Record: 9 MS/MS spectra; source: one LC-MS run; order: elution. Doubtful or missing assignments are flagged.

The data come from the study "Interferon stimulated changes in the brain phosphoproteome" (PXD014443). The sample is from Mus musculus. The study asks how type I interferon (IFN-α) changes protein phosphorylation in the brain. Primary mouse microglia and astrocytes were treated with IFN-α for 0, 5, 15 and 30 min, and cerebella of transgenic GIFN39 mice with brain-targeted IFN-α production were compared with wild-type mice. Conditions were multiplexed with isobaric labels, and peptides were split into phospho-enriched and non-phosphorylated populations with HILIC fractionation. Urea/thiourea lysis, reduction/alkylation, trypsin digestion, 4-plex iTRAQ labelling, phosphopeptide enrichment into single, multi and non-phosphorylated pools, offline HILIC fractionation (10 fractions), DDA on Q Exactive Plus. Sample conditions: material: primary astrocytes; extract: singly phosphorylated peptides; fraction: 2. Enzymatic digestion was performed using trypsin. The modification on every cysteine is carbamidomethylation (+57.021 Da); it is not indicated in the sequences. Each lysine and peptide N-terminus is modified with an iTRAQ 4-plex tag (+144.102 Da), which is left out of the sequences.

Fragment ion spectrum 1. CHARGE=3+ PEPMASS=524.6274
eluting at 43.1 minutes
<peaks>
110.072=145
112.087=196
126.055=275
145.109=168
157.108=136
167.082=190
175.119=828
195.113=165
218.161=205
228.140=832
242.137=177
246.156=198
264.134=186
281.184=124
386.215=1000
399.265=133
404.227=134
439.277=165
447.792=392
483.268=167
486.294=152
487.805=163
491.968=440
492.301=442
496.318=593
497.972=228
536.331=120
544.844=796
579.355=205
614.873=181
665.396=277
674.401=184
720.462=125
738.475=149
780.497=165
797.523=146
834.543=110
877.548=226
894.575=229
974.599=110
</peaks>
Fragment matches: y1 (175.119), y5 (797.523), y5^2 (399.265), y6 (894.575), y6^2 (447.792), y7^2 (496.318), y8^2 (544.844), b1 (246.156), y1-18 (157.108), y5-17 (780.497), y6-17 (877.548), y6-17^2 (439.277), y7-17 (974.599), y7-17^2 (487.805), y8-17^2 (536.331), y9-98^2 (579.355), y10-98^2 (614.873), b3-98 (386.215), b4-98 (483.268), a1 (218.161), precursor-98^3 (491.968), internal PP (195.113), internal PPPKR (720.462), immonium R-17 (112.087), cleaved tag (145.109), precursor-98^3 13C (492.301)
Proposed sequence: TAS(+79.97)PPPPPKRR
Match confidence: firm

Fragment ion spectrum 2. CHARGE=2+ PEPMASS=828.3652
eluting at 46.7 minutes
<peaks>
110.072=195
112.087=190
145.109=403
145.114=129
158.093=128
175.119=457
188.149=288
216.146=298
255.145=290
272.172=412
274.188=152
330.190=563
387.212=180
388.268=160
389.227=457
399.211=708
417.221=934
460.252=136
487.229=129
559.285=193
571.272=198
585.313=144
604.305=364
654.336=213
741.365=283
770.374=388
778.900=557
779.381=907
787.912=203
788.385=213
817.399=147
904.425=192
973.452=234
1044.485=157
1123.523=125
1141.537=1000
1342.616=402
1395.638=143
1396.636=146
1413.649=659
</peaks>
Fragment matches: y1 (175.119), y2 (272.172), y4 (460.252), y6 (604.305), y7 (741.365), y8 (904.425), b1 (216.146), b3 (330.190), b4 (417.221), b6 (585.313), y1-17 (158.093), y2-17 (255.145), y9-98 (973.452), y9-98^2 (487.229), y10-98 (1044.485), y11-98 (1141.537), y11-98^2 (571.272), y14-98 (1342.616), b4-18 (399.211), b7-98 (654.336), b8-98 (817.399), a1 (188.149), a4 (389.227), precursor-98^2 (779.381), immonium H (110.072), immonium R-17 (112.087), cleaved tag (145.109)
Proposed sequence: AGGSPAS(+79.97)YHGSTSPR
Match confidence: firm

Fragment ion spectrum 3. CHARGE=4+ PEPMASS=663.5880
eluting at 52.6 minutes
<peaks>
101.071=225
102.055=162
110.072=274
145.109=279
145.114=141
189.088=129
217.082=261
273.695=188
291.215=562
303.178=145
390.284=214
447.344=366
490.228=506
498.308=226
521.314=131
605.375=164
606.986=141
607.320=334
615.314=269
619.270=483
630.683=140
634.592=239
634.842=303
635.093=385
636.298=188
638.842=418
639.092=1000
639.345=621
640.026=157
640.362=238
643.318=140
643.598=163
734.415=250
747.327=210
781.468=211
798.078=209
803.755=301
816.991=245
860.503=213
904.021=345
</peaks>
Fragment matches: y1 (291.215), y2 (390.284), y4 (605.375), y5 (734.415), y9^3 (498.308), b3 (490.228), b4 (619.270), b5 (747.327), y10-98^2 (781.468), y11-98^2 (816.991), y12-98^2 (860.503), y13-98^2 (904.021), precursor-98^4 (639.092), immonium Q (101.071), immonium E (102.055), cleaved tag (145.109), precursor-98^4 13C (639.345)
Proposed sequence: SEEEQSSAS(+79.97)VKKDETNVK
Match confidence: good
Close rivals: SEEEQSS(+79.97)ASVKKDETNVK - speculative

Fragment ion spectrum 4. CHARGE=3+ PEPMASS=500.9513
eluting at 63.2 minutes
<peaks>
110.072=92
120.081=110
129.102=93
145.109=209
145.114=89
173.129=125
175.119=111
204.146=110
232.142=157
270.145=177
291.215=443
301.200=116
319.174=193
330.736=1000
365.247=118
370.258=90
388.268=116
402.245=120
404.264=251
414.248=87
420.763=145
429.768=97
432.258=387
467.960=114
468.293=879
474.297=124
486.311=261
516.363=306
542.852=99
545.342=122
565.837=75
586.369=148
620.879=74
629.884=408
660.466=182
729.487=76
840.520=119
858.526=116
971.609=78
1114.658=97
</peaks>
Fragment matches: y1 (291.215), y3 (660.466), y3^2 (330.736), b1 (232.142), b2 (319.174), b3 (432.258), b4 (545.342), y4-98 (729.487), y4-98^2 (365.247), y5-98 (858.526), y5-98^2 (429.768), y6-98 (971.609), y6-98^2 (486.311), y7-98^2 (542.852), y8-98^2 (586.369), b3-18 (414.248), a1 (204.146), a3 (404.264), precursor-98^3 (468.293), internal PK (370.258), cleaved tag (145.109)
Proposed sequence: SSILES(+79.97)PKK
Match confidence: firm

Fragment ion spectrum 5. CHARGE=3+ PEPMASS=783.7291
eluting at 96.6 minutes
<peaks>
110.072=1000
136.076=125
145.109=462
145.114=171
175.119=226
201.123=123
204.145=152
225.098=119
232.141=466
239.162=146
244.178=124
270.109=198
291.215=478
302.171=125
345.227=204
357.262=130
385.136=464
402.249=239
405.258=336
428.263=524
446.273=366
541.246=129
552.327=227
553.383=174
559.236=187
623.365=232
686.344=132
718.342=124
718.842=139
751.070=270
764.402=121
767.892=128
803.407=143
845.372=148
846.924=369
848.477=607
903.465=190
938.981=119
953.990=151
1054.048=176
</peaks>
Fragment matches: y1 (291.215), y2 (405.258), y3 (552.327), y4 (623.365), y6 (848.477), b1 (232.141), b2 (345.227), b3 (446.273), y13-98^2 (767.892), y14-98^2 (803.407), y15-98^2 (846.924), y16-98^2 (903.465), y17-98^2 (953.990), b3-18 (428.263), a1 (204.145), precursor-98^3 (751.070), internal IS (201.123), internal TIS (302.171), cleaved tag (145.109)
Proposed sequence: SLTISAS(+79.97)GSTTRDPQAFNK
Match confidence: tentative
Close rivals: SLTISASGS(+79.97)TTRDPQAFNK - speculative; SLTISASGST(+79.97)TRDPQAFNK - speculative; SLTISASGSTT(+79.97)RDPQAFNK - speculative

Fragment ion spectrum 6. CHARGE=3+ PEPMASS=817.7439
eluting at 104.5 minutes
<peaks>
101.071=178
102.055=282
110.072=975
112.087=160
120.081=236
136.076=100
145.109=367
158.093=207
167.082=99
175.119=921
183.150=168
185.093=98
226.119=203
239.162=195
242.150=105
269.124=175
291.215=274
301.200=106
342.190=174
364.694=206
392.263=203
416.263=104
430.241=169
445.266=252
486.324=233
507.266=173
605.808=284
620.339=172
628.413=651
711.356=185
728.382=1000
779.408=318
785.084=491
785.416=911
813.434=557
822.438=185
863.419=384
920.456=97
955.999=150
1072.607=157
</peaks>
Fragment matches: y1 (175.119), y3 (416.263), y5 (628.413), y9 (1072.607), b3 (445.266), b6 (728.382), b6^2 (364.694), b8^2 (507.266), y1-17 (158.093), y14-98^2 (813.434), b6-17 (711.356), b10-98^2 (605.808), b15-98^2 (863.419), precursor-98^3 (785.084), internal LQ (242.150), immonium Q (101.071), immonium E (102.055), immonium R-17 (112.087), cleaved tag (145.109), precursor-98^3 13C (785.416)
Proposed sequence: GSRPADERQS(+79.97)ASELDLVLQR
Match confidence: good

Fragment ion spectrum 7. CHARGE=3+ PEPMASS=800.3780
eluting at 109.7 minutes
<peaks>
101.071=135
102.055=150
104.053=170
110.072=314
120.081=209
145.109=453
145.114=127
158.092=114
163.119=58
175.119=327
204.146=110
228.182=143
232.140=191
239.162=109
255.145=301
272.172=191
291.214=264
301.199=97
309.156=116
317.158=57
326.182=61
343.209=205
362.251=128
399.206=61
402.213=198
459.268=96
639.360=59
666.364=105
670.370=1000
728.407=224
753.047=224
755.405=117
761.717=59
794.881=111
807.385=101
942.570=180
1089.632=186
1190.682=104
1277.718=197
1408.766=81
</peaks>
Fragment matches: y1 (175.119), y2 (272.172), y3 (343.209), y6 (670.370), y7 (942.570), y8 (1089.632), y9 (1190.682), y10 (1277.718), y10^2 (639.360), y11 (1408.766), y12^2 (755.405), b1 (232.140), y1-17 (158.092), y2-17 (255.145), y3-17 (326.182), b3-98 (402.213), a1 (204.146), internal PMVA (399.206), immonium E (102.055), immonium M (104.053), immonium F (120.081), cleaved tag (145.109)
Proposed sequence: STS(+79.97)SSSETMSTFKPMVAPR
Match confidence: speculative
Close rivals: STSSS(+79.97)SETMSTFKPMVAPR - speculative; STSSSS(+79.97)ETMSTFKPMVAPR - speculative; STSS(+79.97)SSETMSTFKPMVAPR - speculative

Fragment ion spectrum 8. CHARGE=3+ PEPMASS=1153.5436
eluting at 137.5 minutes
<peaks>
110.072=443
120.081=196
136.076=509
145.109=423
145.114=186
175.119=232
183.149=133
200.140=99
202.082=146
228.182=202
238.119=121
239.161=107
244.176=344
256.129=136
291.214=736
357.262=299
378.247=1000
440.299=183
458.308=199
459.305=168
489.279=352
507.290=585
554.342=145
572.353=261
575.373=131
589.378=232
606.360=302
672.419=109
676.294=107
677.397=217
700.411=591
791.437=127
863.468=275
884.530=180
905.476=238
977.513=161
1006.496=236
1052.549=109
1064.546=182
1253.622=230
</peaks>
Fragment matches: y1 (291.214), y2 (378.247), y3 (507.290), y4 (606.360), y5 (677.397), y6 (791.437), y7 (905.476), y8 (1052.549), y10 (1253.622), b1 (244.176), b2 (357.262), b3 (458.308), b4 (572.353), b5 (700.411), b6 (863.468), b7 (977.513), b8 (1064.546), y3-18 (489.279), b3-18 (440.299), b4-18 (554.342), a5 (672.419), internal NS (202.082), immonium F (120.081), immonium Y (136.076), cleaved tag (145.109)
Proposed sequence: VITNQYNSPT(+79.97)GLYSSENISNFNNAVESK
Match confidence: speculative
Close rivals: VITNQYNSPTGLYS(+79.97)SENISNFNNAVESK - speculative; VITNQYNSPTGLYSS(+79.97)ENISNFNNAVESK - speculative; VITNQYNS(+79.97)PTGLYSSENISNFNNAVESK - speculative

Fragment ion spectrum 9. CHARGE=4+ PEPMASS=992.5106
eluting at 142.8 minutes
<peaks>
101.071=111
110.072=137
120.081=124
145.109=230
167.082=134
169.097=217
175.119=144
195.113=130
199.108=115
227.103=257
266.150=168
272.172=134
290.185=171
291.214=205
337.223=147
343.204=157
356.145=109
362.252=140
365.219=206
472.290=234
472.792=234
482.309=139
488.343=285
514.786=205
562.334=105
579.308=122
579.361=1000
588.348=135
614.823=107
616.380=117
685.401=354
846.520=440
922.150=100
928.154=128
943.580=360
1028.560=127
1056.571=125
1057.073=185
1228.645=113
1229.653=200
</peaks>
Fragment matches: y1 (175.119), y2 (272.172), y4 (482.309), y5 (579.361), y5^2 (290.185), y8 (846.520), y9 (943.580), y9^2 (472.290), b2 (488.343), b7 (1028.560), b7^2 (514.786), b8^2 (579.308), b9 (1228.645), b9^2 (614.823), b17^2 (1056.571), y5-17 (562.334), internal AP (169.097), internal PP (195.113), internal PE-28 (199.108), internal PE (227.103), internal APP (266.150), internal PPAV (365.219), immonium Q (101.071), cleaved tag (145.109), y9^2 13C (472.792), b17^2 13C (1057.073)
Proposed sequence: AKPQAEDEAPPRPPLPELYS(+79.97)PEDQPPAVPPLPR
Match confidence: fair
Close rivals: AKPQAEDEAPPRPPLPELY(+79.97)SPEDQPPAVPPLPR - speculative